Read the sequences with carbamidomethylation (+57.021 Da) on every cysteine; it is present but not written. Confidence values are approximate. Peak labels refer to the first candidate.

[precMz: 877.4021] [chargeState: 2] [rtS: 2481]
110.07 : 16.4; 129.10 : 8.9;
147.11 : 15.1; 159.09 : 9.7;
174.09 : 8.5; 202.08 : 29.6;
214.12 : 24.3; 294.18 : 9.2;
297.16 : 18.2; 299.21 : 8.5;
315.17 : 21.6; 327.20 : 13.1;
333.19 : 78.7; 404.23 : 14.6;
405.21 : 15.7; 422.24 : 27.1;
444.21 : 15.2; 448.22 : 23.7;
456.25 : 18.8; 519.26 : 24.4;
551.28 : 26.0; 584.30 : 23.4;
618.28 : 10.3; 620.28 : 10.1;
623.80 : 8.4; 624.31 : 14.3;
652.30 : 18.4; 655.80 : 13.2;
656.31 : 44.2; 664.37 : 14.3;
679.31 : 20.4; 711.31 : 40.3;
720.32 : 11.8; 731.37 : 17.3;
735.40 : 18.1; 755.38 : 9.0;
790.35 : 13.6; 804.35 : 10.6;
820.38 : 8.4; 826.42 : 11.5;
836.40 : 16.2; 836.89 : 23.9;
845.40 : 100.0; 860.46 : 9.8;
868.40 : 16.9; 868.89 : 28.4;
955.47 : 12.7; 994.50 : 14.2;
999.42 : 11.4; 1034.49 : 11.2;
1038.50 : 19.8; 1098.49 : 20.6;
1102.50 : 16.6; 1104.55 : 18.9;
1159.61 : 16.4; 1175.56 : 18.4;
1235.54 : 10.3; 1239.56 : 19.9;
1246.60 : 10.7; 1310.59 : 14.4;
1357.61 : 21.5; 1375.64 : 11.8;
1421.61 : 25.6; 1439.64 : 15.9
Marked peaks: 147.11 y1 +K, 333.19 y2 +W, 448.22 y3 +D, 519.26 y4 +A, 656.31 y5 +H, 755.38 y6 +V, 826.42 y7 +A, 955.47 y8 +E, 1102.50 y9 +M(+15.99), 1239.56 y10 +H, 620.28 y10 2+, 1310.59 y11 +A, 655.80 y11 2+, 1439.64 y12 +E, 720.32 y12 2+, 820.38 y14 2+ +SI, 202.08 b2 +NS, 315.17 b3 +I, 444.21 b4 +E, 652.30 b6 +AH, 999.42 b9 +M(+15.99)EA, 1098.49 b10 +V, 1235.54 b11 +H, 618.28 b11 2+, 1421.61 b13 +AD, 711.31 b13 2+, 804.35 b14 2+ +W, 129.10 y1-H2O, 1038.50 y9-CH4SO, 1175.56 y10-CH4SO, 1246.60 y11-CH4SO, 623.80 y11-CH4SO 2+, 1375.64 y12-CH4SO, 297.16 b3-H2O, 1034.49 b10-CH4SO, 1357.61 b13-CH4SO, 174.09 a2, 624.31 a6, 845.40 prec-CH4SO 2+, 868.40 prec-H2O 2+, 868.89 prec-NH3 2+, 110.07 H immonium, 159.09 W immonium
Matches:
1) NSIEAHM(+15.99)EAVHADWK | 99%
PTMs: oxidation on M7 | Chemical formula: C75H112N22O25S | Theoretical neutral mass: 1752.7890 Da | Taxon: Homo sapiens | Observed mass: 1752.790 Da | Residues whose order the peaks leave open: none

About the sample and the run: Sample: Homo sapiens. Conditions of this sample: material: saliva; clinical group: healthy; fraction: 8. The sample was digested using trypsin. Peptide fragmentation: HCD.